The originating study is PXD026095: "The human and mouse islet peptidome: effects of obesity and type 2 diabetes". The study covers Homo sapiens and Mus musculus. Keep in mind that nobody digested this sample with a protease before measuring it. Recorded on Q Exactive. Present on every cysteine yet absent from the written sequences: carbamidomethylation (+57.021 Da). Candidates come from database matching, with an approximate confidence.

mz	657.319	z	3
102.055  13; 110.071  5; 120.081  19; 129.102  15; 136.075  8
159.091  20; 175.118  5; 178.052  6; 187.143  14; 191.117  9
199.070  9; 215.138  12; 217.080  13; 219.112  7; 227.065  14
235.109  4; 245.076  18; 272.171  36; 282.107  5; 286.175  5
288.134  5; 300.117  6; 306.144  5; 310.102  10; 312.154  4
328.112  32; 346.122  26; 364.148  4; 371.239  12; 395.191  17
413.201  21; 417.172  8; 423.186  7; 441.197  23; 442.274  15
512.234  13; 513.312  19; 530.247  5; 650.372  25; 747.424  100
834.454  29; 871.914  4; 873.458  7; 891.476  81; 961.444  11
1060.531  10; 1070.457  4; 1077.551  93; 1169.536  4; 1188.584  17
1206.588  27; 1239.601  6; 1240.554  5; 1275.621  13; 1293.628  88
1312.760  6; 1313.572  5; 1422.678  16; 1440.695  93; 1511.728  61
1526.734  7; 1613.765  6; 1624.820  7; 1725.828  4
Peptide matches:
1. EDTLAFSEWGSPHAAVPR, 99%
Mods: none; Theoretical neutral mass: 1968.9330 Da; Explained intensity: 85%; Cleavages seen: 16 of 17; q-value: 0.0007; Taxon: Homo sapiens; Neutral mass: 1968.935 Da
Labelled peaks: [(175.118, "y1"), (272.171, "y2"), (371.239, "y3"), (442.274, "y4"), (513.312, "y5"), (650.372, "y6"), (747.424, "y7"), (834.454, "y8"), (891.476, "y9"), (1077.551, "y10"), (1206.588, "y11"), (1293.628, "y12"), (1440.695, "y13"), (1511.728, "y14"), (1624.820, "y15"), (245.076, "b2"), (346.122, "b3"), (530.247, "b5"), (873.458, "y9-H2O"), (1060.531, "y10-NH3"), (1188.584, "y11-H2O"), (1275.621, "y12-H2O"), (1422.678, "y13-H2O"), (227.065, "b2-H2O"), (328.112, "b3-H2O"), (441.197, "b4-H2O"), (512.234, "b5-H2O"), (102.055, "a1"), (217.080, "a2"), (187.143, "internal-TL-CO"), (191.117, "internal-AF-CO"), (215.138, "internal-TL"), (219.112, "internal-AF"), (235.109, "internal-FS"), (286.175, "internal-TLA"), (288.134, "internal-AFS-H2O"), (306.144, "internal-AFS"), (364.148, "internal-FSE"), (110.071, "imm H"), (120.081, "imm F"), (159.091, "imm W")]